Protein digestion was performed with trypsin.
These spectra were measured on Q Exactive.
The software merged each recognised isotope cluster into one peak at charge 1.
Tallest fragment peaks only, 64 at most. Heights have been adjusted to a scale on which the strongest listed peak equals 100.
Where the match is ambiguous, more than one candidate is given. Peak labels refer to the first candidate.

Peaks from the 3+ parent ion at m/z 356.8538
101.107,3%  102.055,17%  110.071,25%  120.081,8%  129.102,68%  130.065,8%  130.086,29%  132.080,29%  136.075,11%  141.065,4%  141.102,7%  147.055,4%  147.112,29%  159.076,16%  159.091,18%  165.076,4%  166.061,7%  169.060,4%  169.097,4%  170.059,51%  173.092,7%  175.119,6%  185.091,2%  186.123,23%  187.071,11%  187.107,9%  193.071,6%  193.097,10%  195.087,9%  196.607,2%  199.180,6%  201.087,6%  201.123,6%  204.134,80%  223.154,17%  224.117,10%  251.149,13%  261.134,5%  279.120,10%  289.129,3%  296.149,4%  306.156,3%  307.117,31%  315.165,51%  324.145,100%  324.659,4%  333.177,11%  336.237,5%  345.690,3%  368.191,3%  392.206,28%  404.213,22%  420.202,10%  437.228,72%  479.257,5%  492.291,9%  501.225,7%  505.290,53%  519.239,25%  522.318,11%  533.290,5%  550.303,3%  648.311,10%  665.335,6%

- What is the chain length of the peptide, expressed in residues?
  9 residues long.

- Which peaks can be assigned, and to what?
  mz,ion
147.112,y1
204.134,y2
333.177,y3
404.213,y4
519.239,y5
324.145,b2
437.228,b3
665.335,b5
129.102,y1-H2O
130.086,y1-NH3
186.123,y2-H2O
187.107,y2-NH3
315.165,y3-H2O
501.225,y5-H2O
296.149,a2
159.076,internal DA-CO
173.092,internal AE-CO
187.071,internal DA
201.087,internal AE
223.154,internal HI-CO
251.149,internal HI
479.257,internal HIID
101.107,imm(K)
102.055,imm(E)
110.071,imm(H)
159.091,imm(W)

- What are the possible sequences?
  WHIIDAEGK [0.99]

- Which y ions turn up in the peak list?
  y1, y2, y3, y4 and y5.

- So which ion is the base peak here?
  Ion b2 is the peak at m/z 324.145: the first 2 residues (WH), charge 1+.

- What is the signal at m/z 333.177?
  The signal at m/z 333.177 is annotated y3: the last 3 residues (EGK), charge 1+.